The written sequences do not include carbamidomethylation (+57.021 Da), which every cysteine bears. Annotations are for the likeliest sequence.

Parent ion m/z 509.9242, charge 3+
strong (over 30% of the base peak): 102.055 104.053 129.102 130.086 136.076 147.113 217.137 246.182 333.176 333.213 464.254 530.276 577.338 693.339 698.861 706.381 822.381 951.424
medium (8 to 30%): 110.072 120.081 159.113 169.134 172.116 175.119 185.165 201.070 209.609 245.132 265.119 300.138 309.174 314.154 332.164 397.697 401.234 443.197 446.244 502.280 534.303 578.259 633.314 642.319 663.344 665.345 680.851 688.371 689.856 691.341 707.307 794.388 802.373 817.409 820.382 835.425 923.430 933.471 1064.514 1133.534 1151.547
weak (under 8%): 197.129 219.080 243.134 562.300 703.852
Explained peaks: 102.055 -> imm E | 104.053 -> imm M | 129.102 -> y1-H2O | 130.086 -> y1-NH3 | 136.076 -> imm Y | 147.113 -> y1 | 201.070 -> int MS-H2O | 217.137 -> a2 | 219.080 -> int MS | 243.134 -> int EL | 245.132 -> b2 | 246.182 -> y2 | 314.154 -> int LMS-H2O | 332.164 -> int LMS | 333.213 -> y3 | 401.234 -> b3 | 446.244 -> y4-H2O | 464.254 -> y4 | 502.280 -> a4 | 530.276 -> b4 | 562.300 -> int LREY | 577.338 -> y5 | 578.259 -> int REYQ[+0.9840] | 633.314 -> y10-H2O²⁺ | 642.319 -> y10²⁺ | 665.345 -> a5 | 688.371 -> y6-H2O | 689.856 -> y11-H2O²⁺ | 693.339 -> b5 | 698.861 -> y11²⁺ | 706.381 -> y6 | 794.388 -> a6 | 817.409 -> y7-H2O | 822.381 -> b6 | 835.425 -> y7 | 923.430 -> a7 | 951.424 -> b7 | 1064.514 -> b8
Putative peptide: MLREYQ[+0.9840]ELMSVK (0.99)
Mods: deamidation on Q6 | Monoisotopic mass: 1526.7473 Da | Protein match: Keratin, type II cytoskeletal 4 (KRT4, P19013) | Position in protein: 418-429 | Taxon: Homo sapiens | Measured neutral mass: 1526.751 Da | Stretches of unproven order: none

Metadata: The biological source of the sample is Homo sapiens. Sample conditions: material: stimulated saliva; extract: LysC and trypsin digest; method: nano-LC C18 reversed phase, Q Exactive HF, top12 DDA HCD. Digestion protease: trypsin. Tandem mass spectra were obtained by HCD.